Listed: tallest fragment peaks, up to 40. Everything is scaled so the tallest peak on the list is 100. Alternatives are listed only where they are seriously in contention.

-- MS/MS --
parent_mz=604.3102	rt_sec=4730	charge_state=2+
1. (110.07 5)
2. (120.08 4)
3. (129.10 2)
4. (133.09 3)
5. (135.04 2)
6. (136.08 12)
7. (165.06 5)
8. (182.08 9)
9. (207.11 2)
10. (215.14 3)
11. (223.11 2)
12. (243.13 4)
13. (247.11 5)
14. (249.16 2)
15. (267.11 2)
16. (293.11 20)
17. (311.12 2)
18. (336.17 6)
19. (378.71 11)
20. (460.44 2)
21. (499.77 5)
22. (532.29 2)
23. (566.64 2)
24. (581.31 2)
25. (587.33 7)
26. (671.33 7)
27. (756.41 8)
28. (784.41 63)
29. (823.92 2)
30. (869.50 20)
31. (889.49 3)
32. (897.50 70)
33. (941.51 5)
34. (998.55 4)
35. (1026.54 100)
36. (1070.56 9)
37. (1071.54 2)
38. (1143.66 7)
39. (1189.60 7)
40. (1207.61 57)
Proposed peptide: HERTFLLEY
Certainty: 0.99
Other candidates: none close
Modifications: none
Formula: C56H82N14O16
Monoisotopic mass: 1206.6033 Da
Bonds covered: 6 of 8
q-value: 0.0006
Observed mass: 1206.606 Da
Order not fixed by the main ion series: R3-F5
Peak labels:
y1: 182.08
y2: 311.12
y7: 941.51
y8: 1070.56
b2: 267.11
b5: 671.33
b5++: 336.17
b6: 784.41
b7: 897.50
b8: 1026.54
y2-H2O: 293.11
a6: 756.41
a7: 869.50
a8: 998.55
p: 1207.61
internal LE-CO: 215.14
internal LE: 243.13
Imm-H: 110.07
Imm-F: 120.08
Imm-Y: 136.08

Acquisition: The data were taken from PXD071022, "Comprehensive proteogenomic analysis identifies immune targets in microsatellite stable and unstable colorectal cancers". The sample is from Homo sapiens. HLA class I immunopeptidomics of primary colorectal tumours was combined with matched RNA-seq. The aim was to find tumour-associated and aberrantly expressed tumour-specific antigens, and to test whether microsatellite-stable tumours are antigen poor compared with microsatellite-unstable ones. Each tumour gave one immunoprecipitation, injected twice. Recorded for this sample: material: primary tumor tissue (colon); clinical group: colorectal adenocarcinoma; extract: HLA class I peptides (W6/32 immunoprecipitation). Keep in mind that nobody digested this sample with a protease before measuring it. Analysis was carried out on Orbitrap Ascend.